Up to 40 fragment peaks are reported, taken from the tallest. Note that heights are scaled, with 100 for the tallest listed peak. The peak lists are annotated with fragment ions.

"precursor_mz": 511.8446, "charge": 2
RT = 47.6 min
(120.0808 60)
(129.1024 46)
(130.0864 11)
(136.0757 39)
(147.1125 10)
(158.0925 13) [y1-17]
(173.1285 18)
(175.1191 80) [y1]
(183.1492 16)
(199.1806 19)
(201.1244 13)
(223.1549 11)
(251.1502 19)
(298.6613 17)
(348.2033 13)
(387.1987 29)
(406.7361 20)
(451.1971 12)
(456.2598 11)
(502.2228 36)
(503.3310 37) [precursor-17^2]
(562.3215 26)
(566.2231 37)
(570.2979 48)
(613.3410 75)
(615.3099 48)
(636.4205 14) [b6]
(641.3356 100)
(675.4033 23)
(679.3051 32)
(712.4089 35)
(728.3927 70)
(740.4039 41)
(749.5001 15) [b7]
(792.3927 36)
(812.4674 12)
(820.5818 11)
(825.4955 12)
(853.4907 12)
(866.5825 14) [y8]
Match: RIAVPVLVR [very likely]
Modified residues: none
Elemental formula: C47H87N15O10
Precursor mass error: -1.4 ppm
Matched intensity: 15%
Source protein: Homeobox protein Nkx-2.5 (NKX2-5, P52952)
Location: 217-225
Order not fixed by the main ion series: I2-V6
Likely also present: ARDINAVLIDM[Oxidation]ER, charge 3, m/z 511.27; its peaks: 451.1971: y3 | 456.2598: b4 | 566.2231: y4 | 570.2979: b5 | 641.3356: b6 | 679.3051: y5 | 740.4039: b7 | 792.3927: y6 | 853.4907: b8

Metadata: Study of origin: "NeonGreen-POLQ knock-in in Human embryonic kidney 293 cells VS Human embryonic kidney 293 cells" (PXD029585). The sample derives from Homo sapiens. The peptides come from proteins digested with trypsin. MS instrument: Orbitrap Exploris 480 | fragmentation: HCD.